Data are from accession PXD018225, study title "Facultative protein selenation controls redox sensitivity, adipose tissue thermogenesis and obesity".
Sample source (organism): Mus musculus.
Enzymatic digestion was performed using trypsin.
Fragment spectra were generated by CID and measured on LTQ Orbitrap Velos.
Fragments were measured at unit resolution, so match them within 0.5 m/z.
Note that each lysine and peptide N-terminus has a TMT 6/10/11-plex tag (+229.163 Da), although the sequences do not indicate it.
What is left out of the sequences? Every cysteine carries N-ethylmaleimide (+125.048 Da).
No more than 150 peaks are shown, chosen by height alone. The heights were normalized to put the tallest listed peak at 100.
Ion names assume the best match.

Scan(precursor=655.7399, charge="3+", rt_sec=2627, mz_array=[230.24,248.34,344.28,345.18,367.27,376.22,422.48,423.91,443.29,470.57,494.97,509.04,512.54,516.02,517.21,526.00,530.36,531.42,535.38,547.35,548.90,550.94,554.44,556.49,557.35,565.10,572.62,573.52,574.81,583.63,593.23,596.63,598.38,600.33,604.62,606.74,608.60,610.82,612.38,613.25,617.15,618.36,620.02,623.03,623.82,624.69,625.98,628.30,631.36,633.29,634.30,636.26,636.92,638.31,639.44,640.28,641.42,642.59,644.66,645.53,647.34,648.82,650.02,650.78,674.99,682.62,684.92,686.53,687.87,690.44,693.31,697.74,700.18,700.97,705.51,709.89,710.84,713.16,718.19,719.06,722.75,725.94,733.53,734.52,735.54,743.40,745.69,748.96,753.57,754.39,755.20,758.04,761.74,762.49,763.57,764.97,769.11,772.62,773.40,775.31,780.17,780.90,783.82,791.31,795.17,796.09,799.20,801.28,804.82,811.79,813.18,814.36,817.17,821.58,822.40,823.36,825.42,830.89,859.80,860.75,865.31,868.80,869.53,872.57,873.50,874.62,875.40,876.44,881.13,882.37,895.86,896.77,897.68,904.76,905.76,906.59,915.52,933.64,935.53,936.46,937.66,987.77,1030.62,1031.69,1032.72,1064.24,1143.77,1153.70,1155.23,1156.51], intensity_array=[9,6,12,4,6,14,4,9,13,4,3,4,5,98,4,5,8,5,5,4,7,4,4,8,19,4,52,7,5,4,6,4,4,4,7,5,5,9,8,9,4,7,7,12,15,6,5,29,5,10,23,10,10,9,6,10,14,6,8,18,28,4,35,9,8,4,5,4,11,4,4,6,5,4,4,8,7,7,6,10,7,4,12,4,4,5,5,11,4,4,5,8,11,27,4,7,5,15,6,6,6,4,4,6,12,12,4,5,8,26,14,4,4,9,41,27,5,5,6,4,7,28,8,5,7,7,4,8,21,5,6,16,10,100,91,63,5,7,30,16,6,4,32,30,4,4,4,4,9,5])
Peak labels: 516.02 y5++; 572.62 y6++; 822.40 b5; 650.02 parent-H2O+++; 1030.62 y5; 935.53 b6; 823.36 b5 13C; 811.79 y10++; 936.46 b6 13C; 376.22 y1; 443.29 b2; 344.28 b1; 733.53 y2; 636.92 y7++; 423.91 y3++; 530.36 b3; 933.64 y4; 734.52 y2 13C; 693.31 b4; 1143.77 y6
Top hit: NVSYEIPSLKK 0.99
Modifications: only the fixed ones | Elemental formula: C82[13C]12H156N17[15N]3O24 | Calculated monoisotopic mass: 1964.1915 Da | Matched intensity: 27% | Bonds covered: 10 of 10 | Protein match: CDK5 regulatory subunit-associated protein 3 (Cdk5rap3, Q99LM2) | Taxon: Mus musculus | Neutral mass: 1964.198 Da